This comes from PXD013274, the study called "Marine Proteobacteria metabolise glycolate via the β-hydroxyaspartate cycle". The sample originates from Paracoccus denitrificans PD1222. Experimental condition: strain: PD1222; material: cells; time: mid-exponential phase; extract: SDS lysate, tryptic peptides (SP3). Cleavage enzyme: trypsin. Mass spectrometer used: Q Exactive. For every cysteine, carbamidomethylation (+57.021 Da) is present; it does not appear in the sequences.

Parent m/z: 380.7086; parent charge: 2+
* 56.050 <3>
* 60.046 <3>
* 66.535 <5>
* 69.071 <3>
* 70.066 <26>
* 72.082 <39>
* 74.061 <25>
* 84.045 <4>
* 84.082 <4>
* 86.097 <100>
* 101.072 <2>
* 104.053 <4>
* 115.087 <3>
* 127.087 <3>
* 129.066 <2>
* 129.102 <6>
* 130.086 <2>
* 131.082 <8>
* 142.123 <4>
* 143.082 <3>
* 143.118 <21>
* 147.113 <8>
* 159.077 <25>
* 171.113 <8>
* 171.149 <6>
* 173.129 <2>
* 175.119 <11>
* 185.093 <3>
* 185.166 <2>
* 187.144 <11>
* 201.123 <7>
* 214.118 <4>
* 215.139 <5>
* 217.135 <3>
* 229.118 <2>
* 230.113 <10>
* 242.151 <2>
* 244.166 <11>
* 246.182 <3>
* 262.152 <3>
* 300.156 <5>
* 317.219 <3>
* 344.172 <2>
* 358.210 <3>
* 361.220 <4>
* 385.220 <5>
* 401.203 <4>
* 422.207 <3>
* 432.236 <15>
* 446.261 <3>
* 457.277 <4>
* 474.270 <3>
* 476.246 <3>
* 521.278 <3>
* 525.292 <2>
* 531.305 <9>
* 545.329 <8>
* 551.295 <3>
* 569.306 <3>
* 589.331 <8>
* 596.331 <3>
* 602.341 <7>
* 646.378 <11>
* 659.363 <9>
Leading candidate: TGAVAWR (very strong)
Modified residues: none
Chemical formula: C34H53N11O9
Mass error: -0.2 ppm
Protein: Pyrrolo-quinoline quinone (Pden_2426, A1B4R9)
Organism: Paracoccus denitrificans
Stretches of unproven order: A5-W6
Fragment annotation: imm. V (72.082); a1+ (74.061); a2+ (131.082); b2+ (159.077); y1+ (175.119); b3+ (230.113); internal AVA (242.151); y2-NH3+ (344.172); y3+ (432.236); y4+ (531.305); y5+ (602.341); y6+ (659.363)
Probably co-isolated: LRDPSLVNPK [z=3] - y1+ (147.113); y2+ (244.166); y3+ (358.210); b3+ (385.220); y4+ (457.277); b5+ (569.306)